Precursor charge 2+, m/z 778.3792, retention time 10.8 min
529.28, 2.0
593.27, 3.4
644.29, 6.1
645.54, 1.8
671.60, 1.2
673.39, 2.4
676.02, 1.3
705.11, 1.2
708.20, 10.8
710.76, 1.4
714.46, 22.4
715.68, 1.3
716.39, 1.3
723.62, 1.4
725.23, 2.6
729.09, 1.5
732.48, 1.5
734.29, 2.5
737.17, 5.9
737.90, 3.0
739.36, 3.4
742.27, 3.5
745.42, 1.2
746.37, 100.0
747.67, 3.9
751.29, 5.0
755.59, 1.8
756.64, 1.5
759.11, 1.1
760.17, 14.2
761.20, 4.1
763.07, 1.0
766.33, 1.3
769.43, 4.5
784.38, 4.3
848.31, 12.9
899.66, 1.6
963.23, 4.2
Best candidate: [+229.1629]-M[+15.9949]TDDPM[+15.9949]NNK[+229.1629]
ID confidence: 0.90
Mods: a TMT 6/10/11-plex tag on the N-terminus, oxidation on M1, oxidation on M6 and a TMT 6/10/11-plex tag on K9
Chemical formula: C57[13C]8H108N14[15N]2O23S2
Explained intensity: 16%
Bonds covered: 3 of 8
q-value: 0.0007
Species: Homo sapiens
Precursor neutral mass: 1554.744 Da
Ions assigned:
529.28, 2.0 = n/a
593.27, 3.4 = b3
644.29, 6.1 = n/a
645.54, 1.8 = n/a
671.60, 1.2 = n/a
673.39, 2.4 = n/a
676.02, 1.3 = n/a
705.11, 1.2 = n/a
708.20, 10.8 = b4
710.76, 1.4 = n/a
714.46, 22.4 = n/a
715.68, 1.3 = n/a
716.39, 1.3 = n/a
723.62, 1.4 = n/a
725.23, 2.6 = n/a
729.09, 1.5 = n/a
732.48, 1.5 = n/a
734.29, 2.5 = y4-NH3
737.17, 5.9 = n/a
737.90, 3.0 = n/a
739.36, 3.4 = n/a
742.27, 3.5 = n/a
745.42, 1.2 = n/a
746.37, 100.0 = n/a
747.67, 3.9 = n/a
751.29, 5.0 = y4
755.59, 1.8 = n/a
756.64, 1.5 = n/a
759.11, 1.1 = n/a
760.17, 14.2 = n/a
761.20, 4.1 = n/a
763.07, 1.0 = n/a
766.33, 1.3 = n/a
769.43, 4.5 = parent-H2O²⁺
784.38, 4.3 = n/a
848.31, 12.9 = y5
899.66, 1.6 = n/a
963.23, 4.2 = n/a

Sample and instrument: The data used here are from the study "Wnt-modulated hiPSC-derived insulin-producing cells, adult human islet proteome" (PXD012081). The sample comes from Homo sapiens. The sample: run type: fraction series; material: hiPSC-derived pancreatic endocrine cells and adult pancreatic islets (mixed in TMT pool); extract: basic pH reversed-phase peptide fraction. The peptides come from proteins digested with trypsin. The spectra come from Orbitrap Fusion, and fragmentation was by CID. Low-resolution MS/MS; allow 0.5 m/z on fragment masses.